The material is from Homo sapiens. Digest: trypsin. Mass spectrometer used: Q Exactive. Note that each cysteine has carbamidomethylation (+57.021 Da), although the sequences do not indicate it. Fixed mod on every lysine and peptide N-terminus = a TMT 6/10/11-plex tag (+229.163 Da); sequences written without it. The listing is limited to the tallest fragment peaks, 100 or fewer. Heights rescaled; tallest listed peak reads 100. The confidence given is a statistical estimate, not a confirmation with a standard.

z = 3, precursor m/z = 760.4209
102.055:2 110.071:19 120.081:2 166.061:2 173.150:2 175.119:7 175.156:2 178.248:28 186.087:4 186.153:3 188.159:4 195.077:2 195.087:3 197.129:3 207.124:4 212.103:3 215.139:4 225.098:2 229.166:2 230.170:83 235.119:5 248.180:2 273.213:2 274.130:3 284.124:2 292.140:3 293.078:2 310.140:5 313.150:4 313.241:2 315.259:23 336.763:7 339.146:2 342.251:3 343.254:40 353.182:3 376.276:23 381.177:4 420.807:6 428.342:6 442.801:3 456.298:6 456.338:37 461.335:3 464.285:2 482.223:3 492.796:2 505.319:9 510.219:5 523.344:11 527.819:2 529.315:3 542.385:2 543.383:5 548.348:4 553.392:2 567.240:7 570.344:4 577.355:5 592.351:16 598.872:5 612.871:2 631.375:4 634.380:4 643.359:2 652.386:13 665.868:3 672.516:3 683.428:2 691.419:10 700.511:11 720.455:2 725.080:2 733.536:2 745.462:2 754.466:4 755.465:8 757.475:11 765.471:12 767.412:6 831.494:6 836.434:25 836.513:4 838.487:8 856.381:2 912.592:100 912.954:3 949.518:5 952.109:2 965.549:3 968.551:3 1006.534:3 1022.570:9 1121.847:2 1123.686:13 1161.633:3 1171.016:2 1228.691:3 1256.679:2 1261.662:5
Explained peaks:
376.28: y1 +K
505.32: y2 +E
592.35: y3 +S
691.42: y4 +V
838.49: y5 +F
343.25: b1 +L
456.34: b2 +L
553.39: b3 +P
765.47: b5 +PD
836.51: b6 +A
965.55: b7 +E
1022.57: b8 +G
1256.68: b10 +PH
949.52: y6-NH3
1006.53: y7-NH3
315.26: a1
428.34: a2
1228.69: a10
284.12: PDA internal
292.14: GPH internal
310.14: PPD internal
381.18: PPDA internal
510.22: PPDAE internal
567.24: PPDAEG internal
102.06: imm. E
110.07: imm. H
120.08: imm. F
230.17: intact tag
Proposed sequence: LLPPDAEGPHGQFVSEK
Conf.: high, 99%
PTMs: only the fixed ones
Error: +2.0 ppm
Intensity explained: 45%
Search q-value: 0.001
From protein: Carbonyl reductase [NADPH] 1 (CBR1, P16152)
Position in protein: 256-272
Organism: Homo sapiens
Termini: one end was not made by the enzyme
Residues whose order the peaks leave open: P4-D5, P9-H10, G11-Q12